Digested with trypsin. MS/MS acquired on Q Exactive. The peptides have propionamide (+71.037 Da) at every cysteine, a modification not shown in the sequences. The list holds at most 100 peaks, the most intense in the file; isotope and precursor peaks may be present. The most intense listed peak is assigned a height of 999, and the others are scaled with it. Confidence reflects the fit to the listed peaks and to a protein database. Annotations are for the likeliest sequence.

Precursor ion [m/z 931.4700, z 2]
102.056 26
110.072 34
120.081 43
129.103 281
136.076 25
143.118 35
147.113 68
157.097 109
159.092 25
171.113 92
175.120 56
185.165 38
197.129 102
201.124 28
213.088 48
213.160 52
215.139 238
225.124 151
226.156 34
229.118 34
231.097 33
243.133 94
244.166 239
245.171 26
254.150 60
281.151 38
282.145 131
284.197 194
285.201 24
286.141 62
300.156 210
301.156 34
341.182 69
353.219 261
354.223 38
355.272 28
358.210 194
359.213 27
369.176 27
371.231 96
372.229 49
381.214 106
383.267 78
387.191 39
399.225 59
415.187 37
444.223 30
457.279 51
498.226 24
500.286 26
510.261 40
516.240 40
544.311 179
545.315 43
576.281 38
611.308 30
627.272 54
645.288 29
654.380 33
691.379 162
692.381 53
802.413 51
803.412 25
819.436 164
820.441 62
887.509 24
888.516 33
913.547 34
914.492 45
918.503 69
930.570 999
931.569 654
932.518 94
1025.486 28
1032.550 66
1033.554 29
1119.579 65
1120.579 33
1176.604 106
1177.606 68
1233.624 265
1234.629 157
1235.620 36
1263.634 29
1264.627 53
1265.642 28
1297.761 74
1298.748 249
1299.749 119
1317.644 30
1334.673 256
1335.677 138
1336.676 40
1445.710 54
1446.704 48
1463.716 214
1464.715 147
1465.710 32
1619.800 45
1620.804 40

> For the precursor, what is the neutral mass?
Computed: 1860.925 Da. Method: (m/z − 1.00728) × 2.

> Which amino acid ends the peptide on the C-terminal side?
The residue is lysine (K).

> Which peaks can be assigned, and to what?
y(1)+ +K 147.113 | y(2)+ +P 244.166 | y(3)+ +N 358.210 | y(4)+ +V 457.279 | y(5)+ +S 544.311 | y(6)+ +F 691.379 | y(7)+ +Q 819.436 | y(8)+ +V 918.503 | y(9)+ +N 1032.550 | y(10)+ +S 1119.579 | y(11)+ +G 1176.604 | y(12)+ +G 1233.624 | y(13)+ +T 1334.673 | y(14)+ +E 1463.716 | y(16)+ +GV 1619.800 | b(2)+ +EI 243.133 | b(3)+ +G 300.156 | b(4)+ +V 399.225 | y(1)-H2O+ 129.103 | y(2)-H2O+ 226.156 | y(3)-NH3+ 341.182 | y(7)-NH3+ 802.413 | y(13)-NH3+ 1317.644 | y(14)-H2O+ 1445.710 | b(2)-H2O+ 225.124 | b(3)-H2O+ 282.145 | b(4)-H2O+ 381.214 | b(5)-H2O+ 510.261 | b(6)-H2O+ 611.308 | b(11)-H2O+ 1025.486 | a(1)+ 102.056 | a(2)+ 215.139 | a(4)+ 371.231 | int. IG-CO 143.118 | int. GV 157.097 | int. IG 171.113 | int. VE-CO 201.124 | int. ET-H2O 213.088 | int. VE 229.118 | int. ET 231.097 | int. GVE 286.141 | int. GVET 387.191 | immonium F 120.081 | y(2)+ isotope 245.171 | b(3)+ isotope 301.156 | y(3)+ isotope 359.213 | y(5)+ isotope 545.315 | y(6)+ isotope 692.381 | y(7)-NH3+ isotope 803.412 | y(7)+ isotope 820.441 | y(9)+ isotope 1033.554 | y(10)+ isotope 1120.579 | y(11)+ isotope 1177.606 | y(12)+ isotope 1234.629 | y(13)+ isotope 1335.677 | y(13)+ 2nd isotope 1336.676 | y(14)-H2O+ isotope 1446.704 | y(14)+ isotope 1464.715 | y(14)+ 2nd isotope 1465.710 | y(16)+ isotope 1620.804

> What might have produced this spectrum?
EIGVETGGSNVQFSVNPK
Confidence: 99%

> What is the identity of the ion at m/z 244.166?
Identity of m/z 244.166: y(2)+ - the last 2 residues (PK), charge 1+.